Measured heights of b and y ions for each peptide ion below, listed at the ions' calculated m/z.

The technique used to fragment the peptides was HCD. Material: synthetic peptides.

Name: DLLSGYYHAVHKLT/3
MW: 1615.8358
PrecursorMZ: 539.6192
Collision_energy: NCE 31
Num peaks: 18
120.0655 4 y(1)
229.1183 79 b(2)
233.1496 8 y(2)
342.2024 10 b(3)
361.2445 16 y(3)
403.2376 4 y(7)²⁺
429.2344 3 b(4)
484.7693 6 y(8)²⁺
498.3035 11 y(4)
566.3009 6 y(9)²⁺
594.8116 28 y(10)²⁺
597.3719 5 y(5)
638.3276 100 y(11)²⁺
668.4090 10 y(6)
694.8697 69 y(12)²⁺
805.4679 10 y(7)
968.5312 5 y(8)
1188.6160 1 y(10)

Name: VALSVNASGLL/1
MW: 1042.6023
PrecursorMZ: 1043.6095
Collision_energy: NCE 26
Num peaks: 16
171.1128 5 b(2)
284.1969 8 b(3)
371.2289 22 b(4)
389.2395 9 y(4)
460.2766 6 y(5)
470.2973 23 b(5)
574.3195 70 y(6)
584.3402 36 b(6)
655.3774 85 b(7)
673.3879 20 y(7)
742.4094 44 b(8)
760.4199 22 y(8)
799.4308 68 b(9)
873.5040 21 y(9)
912.5149 100 b(10)
944.5411 3 y(10)

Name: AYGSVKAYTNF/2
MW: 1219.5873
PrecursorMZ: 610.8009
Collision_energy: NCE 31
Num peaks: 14
166.0863 71 y(1)
235.1077 100 b(2)
280.1292 34 y(2)
292.1292 21 b(3)
379.1612 18 b(4)
478.2296 10 b(5)
606.3246 35 b(6)
677.3617 32 b(7)
743.3723 32 y(6)
840.4250 27 b(8)
929.4727 9 y(8)
941.4727 31 b(9)
986.4942 83 y(9)
1055.5156 17 b(10)